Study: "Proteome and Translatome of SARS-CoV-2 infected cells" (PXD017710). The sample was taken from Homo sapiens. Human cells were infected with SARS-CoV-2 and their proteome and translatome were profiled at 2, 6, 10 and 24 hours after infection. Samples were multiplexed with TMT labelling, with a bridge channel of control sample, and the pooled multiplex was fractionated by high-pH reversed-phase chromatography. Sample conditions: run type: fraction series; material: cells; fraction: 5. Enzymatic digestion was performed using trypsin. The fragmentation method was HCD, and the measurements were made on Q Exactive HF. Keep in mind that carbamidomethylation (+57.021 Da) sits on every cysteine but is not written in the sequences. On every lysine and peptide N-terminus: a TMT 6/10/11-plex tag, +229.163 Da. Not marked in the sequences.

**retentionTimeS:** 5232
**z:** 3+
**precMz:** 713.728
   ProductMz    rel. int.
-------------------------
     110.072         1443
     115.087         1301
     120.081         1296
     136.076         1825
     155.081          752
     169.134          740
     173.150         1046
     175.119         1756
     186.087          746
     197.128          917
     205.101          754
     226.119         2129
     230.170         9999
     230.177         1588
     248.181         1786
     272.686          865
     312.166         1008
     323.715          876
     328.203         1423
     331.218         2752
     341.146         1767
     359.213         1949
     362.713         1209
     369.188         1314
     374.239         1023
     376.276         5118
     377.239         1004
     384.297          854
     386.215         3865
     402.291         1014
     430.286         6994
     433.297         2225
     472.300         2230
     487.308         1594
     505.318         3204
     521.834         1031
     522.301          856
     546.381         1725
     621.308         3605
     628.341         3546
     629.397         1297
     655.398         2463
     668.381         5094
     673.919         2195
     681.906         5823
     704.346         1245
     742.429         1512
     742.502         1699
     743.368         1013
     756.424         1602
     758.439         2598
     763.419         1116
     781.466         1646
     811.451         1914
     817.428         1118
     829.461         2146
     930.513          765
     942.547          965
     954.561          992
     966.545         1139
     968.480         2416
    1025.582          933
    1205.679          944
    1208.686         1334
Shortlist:
* FLREPVVTPQDLEGPGR (90%)
Chemical formula: C93[13C]4H156N25[15N]O28; Theoretical neutral mass: 2138.1687 Da; Bonds covered: 7 of 16; Source protein: Microtubule-associated protein 1S (MAP1S, Q66K74); Taxon: Homo sapiens; Neutral mass: 2138.162 Da
Marked peaks: 230.170 (whole tag); 386.215 (y4); 628.341 (y6); 758.439 (b4-NH3); 968.480 (y9); 175.119 (y1); 756.424 (b11(2+)); 369.188 (y4-NH3); 629.397 (b3-NH3); 120.081 (immonium F); 743.368 (y7); 312.166 (y3-NH3); 377.239 (b1); 954.561 (b6-NH3); 323.715 (b3(2+))